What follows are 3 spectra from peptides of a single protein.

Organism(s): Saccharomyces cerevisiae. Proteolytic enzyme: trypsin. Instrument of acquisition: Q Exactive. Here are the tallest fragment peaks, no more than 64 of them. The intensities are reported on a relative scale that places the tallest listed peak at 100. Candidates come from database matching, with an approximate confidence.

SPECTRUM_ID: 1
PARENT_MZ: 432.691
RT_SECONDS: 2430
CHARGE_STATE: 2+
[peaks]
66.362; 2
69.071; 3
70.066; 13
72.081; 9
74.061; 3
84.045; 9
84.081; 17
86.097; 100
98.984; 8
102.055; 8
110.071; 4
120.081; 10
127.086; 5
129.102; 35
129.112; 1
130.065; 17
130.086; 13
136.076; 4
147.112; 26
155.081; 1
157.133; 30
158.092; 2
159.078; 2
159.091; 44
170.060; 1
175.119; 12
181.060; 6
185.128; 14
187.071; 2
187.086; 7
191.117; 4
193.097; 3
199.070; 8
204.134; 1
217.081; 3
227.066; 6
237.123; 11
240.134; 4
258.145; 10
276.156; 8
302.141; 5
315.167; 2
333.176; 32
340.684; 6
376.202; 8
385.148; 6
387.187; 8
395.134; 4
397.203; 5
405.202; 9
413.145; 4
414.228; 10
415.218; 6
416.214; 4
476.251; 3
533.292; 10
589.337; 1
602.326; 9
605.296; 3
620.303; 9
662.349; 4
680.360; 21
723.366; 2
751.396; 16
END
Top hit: EDWTGEK
Confidence: fairly high, 95%
Fragment annotation:
ion	m/z
T immonium	74.061
E-H2O immonium	84.045
K-NH3 immonium	84.081
a1+	102.055
y1-H2O+	129.102
y1-NH3+	130.086
y1+	147.112
W immonium	159.091
a2+	217.081
b2-H2O+	227.066
y2-H2O+	258.145
y2+	276.156
y5-NH3++	302.141
y3-H2O+	315.167
y3+	333.176
b3-H2O+	413.145
y4-H2O+	416.214
y5+	620.303
Apparently also in the isolation window: LAFKEEK (2+, m/z 432.74): b2+ 185.128, y4+ 533.292, b5+ 589.337, y5+ 680.360, y6+ 751.396

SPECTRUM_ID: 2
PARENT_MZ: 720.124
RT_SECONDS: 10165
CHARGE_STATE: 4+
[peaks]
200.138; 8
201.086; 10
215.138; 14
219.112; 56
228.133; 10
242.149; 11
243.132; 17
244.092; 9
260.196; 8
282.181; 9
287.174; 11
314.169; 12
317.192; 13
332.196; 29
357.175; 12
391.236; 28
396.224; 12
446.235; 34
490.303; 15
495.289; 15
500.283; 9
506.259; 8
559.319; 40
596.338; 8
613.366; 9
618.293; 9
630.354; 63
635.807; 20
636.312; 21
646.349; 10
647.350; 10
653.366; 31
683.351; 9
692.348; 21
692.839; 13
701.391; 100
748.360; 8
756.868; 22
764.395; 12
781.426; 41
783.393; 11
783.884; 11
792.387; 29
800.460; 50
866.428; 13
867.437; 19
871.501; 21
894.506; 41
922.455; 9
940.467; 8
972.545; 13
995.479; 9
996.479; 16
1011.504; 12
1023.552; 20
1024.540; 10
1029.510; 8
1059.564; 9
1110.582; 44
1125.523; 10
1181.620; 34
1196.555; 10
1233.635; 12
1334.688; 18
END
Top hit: EGKKPMNEIENLEALASEIQYVMLK
Confidence: high, 99%
Fragment annotation:
ion	m/z
y2+	260.196
a3+	287.174
int. LEA	314.169
int. NEI	357.175
y3+	391.236
y4+	490.303
b11++	635.807
b11++ isotope	636.312
y5+	653.366
b12++	692.348
b13-NH3++	748.360
b13++	756.868
y6-NH3+	764.395
y6+	781.426
b14++	792.387
y7+	894.506
y8+	1023.552
y9+	1110.582
y10+	1181.620

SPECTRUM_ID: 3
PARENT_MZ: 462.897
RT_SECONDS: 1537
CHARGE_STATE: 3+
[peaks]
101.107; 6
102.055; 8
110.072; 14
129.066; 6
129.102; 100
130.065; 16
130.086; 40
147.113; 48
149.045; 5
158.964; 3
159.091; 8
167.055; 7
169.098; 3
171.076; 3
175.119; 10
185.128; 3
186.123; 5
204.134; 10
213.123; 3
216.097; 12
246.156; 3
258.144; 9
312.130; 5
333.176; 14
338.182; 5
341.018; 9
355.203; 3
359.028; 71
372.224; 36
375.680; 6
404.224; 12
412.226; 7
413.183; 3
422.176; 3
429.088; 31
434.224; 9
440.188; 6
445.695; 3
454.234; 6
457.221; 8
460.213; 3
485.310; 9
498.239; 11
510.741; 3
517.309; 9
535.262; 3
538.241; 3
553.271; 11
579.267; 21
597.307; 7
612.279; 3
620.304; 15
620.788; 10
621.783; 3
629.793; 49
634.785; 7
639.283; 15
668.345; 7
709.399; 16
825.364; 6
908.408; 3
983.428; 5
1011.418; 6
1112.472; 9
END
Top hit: KTHREDWTGEK
Confidence: high, 99%
Fragment annotation:
ion	m/z
a1+	101.107
E immonium	102.055
H immonium	110.072
y1-H2O+	129.102
y1-NH3+	130.086
y1+	147.113
W immonium	159.091
b2-NH3+	213.123
y2-H2O+	258.144
y3+	333.176
b6-NH3++	375.680
y4+	434.224
p-NH3+++	457.221
y8++	510.741
y9++	579.267
b10-NH3++	612.279
y5+	620.304
b10++	620.788
y10++	629.793
Apparently also in the isolation window: TNSHLPAGK (2+, m/z 462.75): y2+ 204.134, b2+ 216.097, y4+ 372.224, b4+ 440.188, y5+ 485.310, b5+ 553.271, y7+ 709.399

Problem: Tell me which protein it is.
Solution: Vacuolar transporter chaperone complex subunit 4 (VTC4, P47075).

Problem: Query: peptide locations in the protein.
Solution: KTHREDWTGEK (281-291), EDWTGEK (285-291), EGKKPMNEIENLEALASEIQYVMLK (324-348).

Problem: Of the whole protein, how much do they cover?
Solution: Residues covered: 36; residues in the protein: 721; coverage: 5%.